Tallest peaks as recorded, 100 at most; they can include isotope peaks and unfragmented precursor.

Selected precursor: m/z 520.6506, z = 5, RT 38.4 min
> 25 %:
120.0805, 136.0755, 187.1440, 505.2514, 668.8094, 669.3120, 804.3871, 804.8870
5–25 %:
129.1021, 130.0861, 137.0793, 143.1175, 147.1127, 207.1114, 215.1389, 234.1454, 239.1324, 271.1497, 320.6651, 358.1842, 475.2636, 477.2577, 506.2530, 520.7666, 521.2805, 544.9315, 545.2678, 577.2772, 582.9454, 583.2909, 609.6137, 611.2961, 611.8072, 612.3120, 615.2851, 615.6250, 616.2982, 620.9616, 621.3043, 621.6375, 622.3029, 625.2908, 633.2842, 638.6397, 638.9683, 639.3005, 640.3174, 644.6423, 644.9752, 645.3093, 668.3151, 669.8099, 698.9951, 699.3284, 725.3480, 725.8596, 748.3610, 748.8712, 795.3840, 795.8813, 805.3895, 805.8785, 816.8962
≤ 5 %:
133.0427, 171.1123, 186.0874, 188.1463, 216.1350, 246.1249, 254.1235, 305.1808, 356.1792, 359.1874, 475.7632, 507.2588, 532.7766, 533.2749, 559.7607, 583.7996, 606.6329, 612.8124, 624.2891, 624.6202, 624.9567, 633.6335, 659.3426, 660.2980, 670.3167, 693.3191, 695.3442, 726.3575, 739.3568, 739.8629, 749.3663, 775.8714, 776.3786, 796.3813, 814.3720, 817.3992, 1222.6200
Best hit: NRSFYANNHC[Carbamidomethyl]IGTDLNRNFASK (99%)
Modifications: carbamidomethylation on C10
Chemical formula: C110H167N37O35S
Calculated mass: 2598.2146 Da
Mass error: +0.8 ppm
Bonds covered: 15 of 21
From protein: Carboxypeptidase B2 (CPB2, Q96IY4)
Position in protein: 241-262
Organism: Homo sapiens
Precursor neutral mass: 2598.217 Da
Fragment ions:
147.1127 y1+
234.1454 y2+
305.1808 y3+
475.2636 y8++
532.7766 y9++
583.2909 y10++
1222.6200 y11+
611.8072 y11++
748.3610 y13++
816.8962 y14++
544.9315 y14+++
582.9454 y15+++
620.9616 y16+++
644.6423 y17+++
698.9951 y18+++
271.1497 b2+
358.1842 b3+
505.2514 b4+
668.3151 b5+
739.3568 b6+
129.1021 y1-H2O+
130.0861 y1-NH3+
216.1350 y2-H2O+
659.3426 y12-H2O++
254.1235 b2-NH3+
477.2577 a4+
640.3174 a5+
143.1175 int IG-CO
171.1123 int IG
186.0874 int AN
120.0805 imm F
133.0427 imm C(cam)
136.0755 imm Y
137.0793 imm Y isotope
359.1874 b3+ isotope
475.7632 y8++ isotope
506.2530 b4+ isotope
507.2588 b4+ 2nd isotope
533.2749 y9++ isotope
545.2678 y14+++ isotope
612.3120 y11++ isotope
612.8124 y11++ 2nd isotope
644.9752 y17+++ isotope
645.3093 y17+++ 2nd isotope
699.3284 y18+++ isotope
817.3992 y14++ isotope

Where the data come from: organism=Homo sapiens. Sample details: material: L-PRF conditioned medium; extract: conditioned medium, 3 kDa ultrafiltration. The proteins had been digested by trypsin. MS/MS on LTQ Orbitrap Elite, fragmentation by HCD.